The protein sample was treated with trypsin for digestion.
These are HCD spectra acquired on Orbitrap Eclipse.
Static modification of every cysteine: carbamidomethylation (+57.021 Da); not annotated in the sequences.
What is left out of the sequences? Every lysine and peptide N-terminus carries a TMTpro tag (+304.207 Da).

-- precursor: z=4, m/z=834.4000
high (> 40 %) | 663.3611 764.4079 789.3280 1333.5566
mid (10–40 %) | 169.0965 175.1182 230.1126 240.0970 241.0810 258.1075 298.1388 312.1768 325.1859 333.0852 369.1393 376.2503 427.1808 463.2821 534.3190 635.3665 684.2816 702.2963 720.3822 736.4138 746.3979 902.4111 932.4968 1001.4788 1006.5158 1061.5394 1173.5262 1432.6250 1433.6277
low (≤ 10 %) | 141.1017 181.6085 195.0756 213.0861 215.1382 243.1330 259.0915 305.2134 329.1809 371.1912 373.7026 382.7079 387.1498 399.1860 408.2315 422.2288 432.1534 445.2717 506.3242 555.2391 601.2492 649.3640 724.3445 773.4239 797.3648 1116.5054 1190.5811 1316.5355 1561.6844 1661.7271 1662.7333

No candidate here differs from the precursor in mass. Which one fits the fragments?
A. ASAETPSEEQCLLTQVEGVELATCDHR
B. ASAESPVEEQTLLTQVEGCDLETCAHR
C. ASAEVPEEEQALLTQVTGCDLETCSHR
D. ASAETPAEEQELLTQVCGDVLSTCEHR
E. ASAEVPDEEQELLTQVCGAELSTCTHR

D, ASAETPAEEQELLTQVCGDVLSTCEHR.

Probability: 0.99
Peaks accounted for:
| m/z | ion |
|---|---|
| 141.1017 | internal PA-CO |
| 169.0965 | internal PA |
| 175.1182 | y1 |
| 215.1382 | internal LT |
| 230.1126 | internal TQ |
| 240.0970 | internal EQ-H2O |
| 241.0810 | internal EE-H2O |
| 243.1330 | internal EL |
| 258.1075 | internal EQ |
| 259.0915 | internal EE |
| 298.1388 | internal PAE |
| 305.2134 | intact tag |
| 312.1768 | y2 |
| 329.1809 | internal TQV |
| 333.0852 | internal CGD |
| 369.1393 | internal EEQ-H2O |
| 371.1912 | internal QEL |
| 376.2503 | b1 |
| 387.1498 | internal EEQ |
| 399.1860 | internal AETP |
| 427.1808 | internal PAEE |
| 432.1534 | internal VCGD |
| 445.2717 | b2-H2O |
| 463.2821 | b2 |
| 506.3242 | a3 |
| 534.3190 | b3 |
| 555.2391 | internal PAEEQ |
| 601.2492 | y4 |
| 635.3665 | a4 |
| 663.3611 | b4 |
| 684.2816 | y5-H2O |
| 702.2963 | y5 |
| 736.4138 | a5 |
| 746.3979 | b5-H2O |
| 764.4079 | b5 |
| 789.3280 | y6 |
| 902.4111 | y7 |
| 932.4968 | b7 |
| 1001.4788 | y8 |
| 1061.5394 | b8 |
| 1116.5054 | y9 |
| 1173.5262 | y10 |
| 1190.5811 | b9 |
| 1316.5355 | y11-NH3 |
| 1333.5566 | y11 |
| 1432.6250 | y12 |
| 1433.6277 | y12 isotope |
| 1661.7271 | y14 |
| 1662.7333 | y14 isotope |